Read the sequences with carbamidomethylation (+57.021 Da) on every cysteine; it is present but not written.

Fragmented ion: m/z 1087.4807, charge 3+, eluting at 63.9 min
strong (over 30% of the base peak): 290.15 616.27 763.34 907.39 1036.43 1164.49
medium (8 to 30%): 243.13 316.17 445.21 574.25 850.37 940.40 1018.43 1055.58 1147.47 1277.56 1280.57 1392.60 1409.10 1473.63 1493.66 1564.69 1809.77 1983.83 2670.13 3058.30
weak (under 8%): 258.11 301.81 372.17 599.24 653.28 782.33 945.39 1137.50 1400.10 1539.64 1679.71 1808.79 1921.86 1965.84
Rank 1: MALEEQNEVASHLEDATDIQEGSFPNDDR (confidence 99%)
Mods: none
Molecular formula: C134H206N38O55S
Precursor error: -0.3 ppm
Intensity explained: 87%
Bonds covered: 19 of 28
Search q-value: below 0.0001
Protein match: Ras-GAP domain-containing protein (SMACR_06397, A0A8S8ZC67)
Protein positions: 108-136
Protein's organism: Sordaria macrospora
Measured neutral mass: 3259.420 Da
Explained peaks: 243.13: internal LE, 258.11: internal EQ, 290.15: y_2, 316.17: b_3, 372.17: internal LEE, 445.21: b_4, 574.25: b_5, 599.24: y_5-NH3, 616.27: y_5, 763.34: y_6, 850.37: y_7, 907.39: y_8, 945.39: b_8, 1018.43: y_9-H2O, 1036.43: y_9, 1147.47: y_10-NH3, 1164.49: y_10, 1277.56: y_11, 1392.60: y_12, 1400.10: y_25-NH3++, 1493.66: y_13, 1564.69: y_14, 1679.71: y_15, 1808.79: y_16, 1921.86: y_17, 1965.84: b_18-H2O, 1983.83: b_18, 2670.13: y_24-NH3, 3058.30: y_27

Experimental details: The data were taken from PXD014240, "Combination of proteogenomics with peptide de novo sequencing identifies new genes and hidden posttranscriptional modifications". The sample was prepared from Sordaria macrospora. The sample: strain: R19027 (wild type); genotype: wild type; genome: PRJNA391581; material: mycelium; time: 7 days; medium: BMM liquid medium; method: trypsin digestion, pH 8. Proteins were subjected to digestion with trypsin.